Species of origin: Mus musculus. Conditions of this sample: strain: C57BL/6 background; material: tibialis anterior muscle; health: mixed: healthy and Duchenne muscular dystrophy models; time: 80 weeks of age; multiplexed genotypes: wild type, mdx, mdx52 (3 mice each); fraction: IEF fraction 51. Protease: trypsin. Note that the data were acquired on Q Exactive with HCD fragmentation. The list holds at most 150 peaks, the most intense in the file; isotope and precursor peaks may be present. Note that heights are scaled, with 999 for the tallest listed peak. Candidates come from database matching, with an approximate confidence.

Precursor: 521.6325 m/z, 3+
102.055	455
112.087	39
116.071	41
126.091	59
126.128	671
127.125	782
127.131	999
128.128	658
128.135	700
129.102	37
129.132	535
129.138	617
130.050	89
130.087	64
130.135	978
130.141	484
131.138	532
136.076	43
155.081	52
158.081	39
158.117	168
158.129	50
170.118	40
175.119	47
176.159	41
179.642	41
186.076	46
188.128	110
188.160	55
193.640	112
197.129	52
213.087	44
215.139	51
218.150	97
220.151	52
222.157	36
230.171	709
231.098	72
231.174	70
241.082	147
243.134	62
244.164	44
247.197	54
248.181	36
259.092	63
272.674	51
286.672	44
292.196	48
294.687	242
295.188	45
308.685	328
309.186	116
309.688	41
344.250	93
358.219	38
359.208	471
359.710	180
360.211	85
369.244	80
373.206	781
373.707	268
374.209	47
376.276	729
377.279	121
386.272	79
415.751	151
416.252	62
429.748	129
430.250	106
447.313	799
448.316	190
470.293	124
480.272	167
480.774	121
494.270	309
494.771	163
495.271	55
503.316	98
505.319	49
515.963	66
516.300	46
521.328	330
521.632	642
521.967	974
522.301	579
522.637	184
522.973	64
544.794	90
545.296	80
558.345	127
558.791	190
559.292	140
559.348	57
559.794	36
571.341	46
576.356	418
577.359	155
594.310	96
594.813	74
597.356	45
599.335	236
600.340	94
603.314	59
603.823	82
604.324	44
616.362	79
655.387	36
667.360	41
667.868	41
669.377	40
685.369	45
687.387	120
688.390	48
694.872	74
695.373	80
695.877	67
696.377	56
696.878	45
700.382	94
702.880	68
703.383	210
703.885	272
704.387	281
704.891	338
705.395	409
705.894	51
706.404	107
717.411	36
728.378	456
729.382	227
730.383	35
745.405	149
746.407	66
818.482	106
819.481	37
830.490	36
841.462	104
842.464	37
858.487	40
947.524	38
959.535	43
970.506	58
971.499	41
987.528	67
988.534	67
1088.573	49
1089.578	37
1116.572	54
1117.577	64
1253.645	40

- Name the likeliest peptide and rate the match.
  (tmt)-RTEELEEAK(tmt)
Est. probability: 0.99

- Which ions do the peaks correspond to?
  y1+ = 376.276, y2+ = 447.313, y3+ = 576.356, y4+ = 705.395, y5+ = 818.482, y6+ = 947.524, b1+ = 386.272, b1++ = 193.640, b2++ = 244.164, b3+ = 616.362, b3++ = 308.685, b4+ = 745.405, b4++ = 373.206, b5+ = 858.487, b5++ = 429.748, b6+ = 987.528, b6++ = 494.270, b7+ = 1116.572, b7++ = 558.791, b8++ = 594.310, y3-H2O+ = 558.345, y4-H2O+ = 687.387, b2-NH3+ = 470.293, b3-NH3+ = 599.335, b4-NH3+ = 728.378, b5-NH3+ = 841.462, b6-NH3+ = 970.506, a4+ = 717.411, a5+ = 830.490, a6+ = 959.535, a7+ = 1088.573, prec+++ = 521.632, internal TE-H2O = 213.087, internal EL-CO = 215.139, internal TE = 231.098, internal EE-H2O = 241.082, internal EL = 243.134, internal EE = 259.092, E immonium = 102.055, R-NH3 immonium = 112.087, whole tag = 230.171, reporter ion = 126.128, reporter ion = 127.125, reporter ion = 127.131, reporter ion = 128.128, reporter ion = 128.135, reporter ion = 129.132, reporter ion = 129.138, reporter ion = 130.135, reporter ion = 130.141, reporter ion = 131.138, whole tag iso1 = 231.174, b3++ iso1 = 309.186, b3++ iso2 = 309.688, b4++ iso1 = 373.707, b4++ iso2 = 374.209, y1+ iso1 = 377.279, b5++ iso1 = 430.250, y2+ iso1 = 448.316, b6++ iso1 = 494.771, b6++ iso2 = 495.271, prec+++ iso1 = 521.967, prec+++ iso2 = 522.301, prec+++ iso3 = 522.637, b7++ iso1 = 559.292, y3-H2O+ iso1 = 559.348, b7++ iso2 = 559.794, y3+ iso1 = 577.359, b8++ iso1 = 594.813, b3-NH3+ iso1 = 600.340, y4-H2O+ iso1 = 688.390, y4+ iso1 = 706.404, b4-NH3+ iso1 = 729.382, b4-NH3+ iso2 = 730.383, b4+ iso1 = 746.407, y5+ iso1 = 819.481, b5-NH3+ iso1 = 842.464, b6+ iso1 = 988.534, a7+ iso1 = 1089.578, b7+ iso1 = 1117.577

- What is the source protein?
  Myosin-2 (Myh2, G3UW82), residues 1389 to 1397; the same sequence is also encoded elsewhere (other genes: 8).

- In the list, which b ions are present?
  b1, b2, b3, b4, b5, b6, b7 and b8.